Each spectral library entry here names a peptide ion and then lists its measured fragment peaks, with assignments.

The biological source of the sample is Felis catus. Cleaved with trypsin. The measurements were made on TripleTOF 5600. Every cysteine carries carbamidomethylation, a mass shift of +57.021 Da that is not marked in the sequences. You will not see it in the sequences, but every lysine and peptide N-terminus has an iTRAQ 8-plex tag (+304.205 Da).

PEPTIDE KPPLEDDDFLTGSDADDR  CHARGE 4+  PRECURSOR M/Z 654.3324
143.098 [8], 143.111 [8], 145.105 [12], 158.093 [7] y1-NH3, 159.075 [7] TG internal, 175.120 [45] y1, 183.151 [11], 201.184 [22], 203.184 [10], 205.191 [12]
219.197 [13], 221.197 [8], 273.119 [11] y2-NH3, 290.150 [77] y2, 304.223 [9], 305.212 [17] tag ion, 308.199 [9] PPL internal, 340.188 [9] PLE internal, 368.763 [7], 369.259 [30] b1^2+
388.149 [9] y3-NH3, 388.283 [7], 405.174 [7] y3, 433.307 [8], 434.246 [8], 437.241 [19] PPLE internal, 455.205 [7], 468.276 [7], 476.198 [16], 476.217 [38] y4
519.323 [9], 537.350 [8], 552.271 [8] PPLED internal, 570.239 [7] PLEDD internal, 591.244 [16] y5, 667.294 [17] PPLEDD internal, 667.313 [10], 678.262 [16] y6, 678.289 [12], 685.256 [10]
685.278 [11], 691.397 [8], 709.510 [9] a1, 710.335 [7], 735.273 [30], 735.296 [59] y7, 736.502 [7], 737.480 [28], 737.504 [52] b1, 737.523 [34]
759.915 [26] b8^2+, 764.302 [8], 782.315 [100], 782.349 [23], 818.341 [8] y8-H2O, 836.323 [46] y8, 836.354 [43], 901.395 [10], 901.421 [8], 949.425 [10] y9
1016.710 [7], 1173.750 [9] b5, 1214.672 [7], 1519.785 [9]
ID confidence: 99%